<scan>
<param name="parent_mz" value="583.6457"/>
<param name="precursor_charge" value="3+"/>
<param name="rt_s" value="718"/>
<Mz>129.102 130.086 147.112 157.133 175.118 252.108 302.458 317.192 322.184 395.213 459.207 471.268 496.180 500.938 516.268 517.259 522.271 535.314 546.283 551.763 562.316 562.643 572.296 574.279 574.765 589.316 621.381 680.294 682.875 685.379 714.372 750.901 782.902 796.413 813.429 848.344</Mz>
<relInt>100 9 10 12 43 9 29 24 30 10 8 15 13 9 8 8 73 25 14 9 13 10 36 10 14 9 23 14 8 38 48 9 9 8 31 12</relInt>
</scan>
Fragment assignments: y1 = 175.118, y3 = 459.207, y4 = 572.296, y5 = 685.379, y6 = 813.429, y7++ = 471.268, y8++ = 535.314, y11++ = 714.372, y12++ = 782.902, y12+++ = 522.271, b3 = 322.184, b6 = 680.294, b10++ = 589.316, y3-CH4SO = 395.213, y5-CH4SO = 621.381, y6-NH3 = 796.413, y12-CH4SO++ = 750.901, a2 = 157.133, internal HN = 252.108
Peptide candidates:
  LAHNEDKKQLLM[+15.9949]HR - 99%
Mods: oxidation on M12 | Formula: C74H125N25O22S | Calculated monoisotopic mass: 1747.9152 Da | Mass error: +0.1 ppm | Matched intensity: 60% | Bond coverage: 9 of 13 | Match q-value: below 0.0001 | Protein match: Peptidase M20 dimerisation domain-containing protein (A0A7M7HCK2) | Precursor neutral mass: 1747.915 Da | Residues whose order the peaks leave open: L1-A2, N4-D6, M12-H13

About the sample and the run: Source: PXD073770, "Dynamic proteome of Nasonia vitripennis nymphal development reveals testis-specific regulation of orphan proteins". Sample organism: Nasonia vitripennis. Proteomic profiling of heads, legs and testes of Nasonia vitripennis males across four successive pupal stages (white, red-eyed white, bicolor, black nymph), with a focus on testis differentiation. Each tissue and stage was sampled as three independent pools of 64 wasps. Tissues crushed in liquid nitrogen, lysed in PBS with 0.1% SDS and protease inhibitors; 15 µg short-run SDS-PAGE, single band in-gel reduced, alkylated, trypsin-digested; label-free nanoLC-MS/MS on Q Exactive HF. The protease used was trypsin. The mass spectrometer used for acquisition was Q Exactive HF.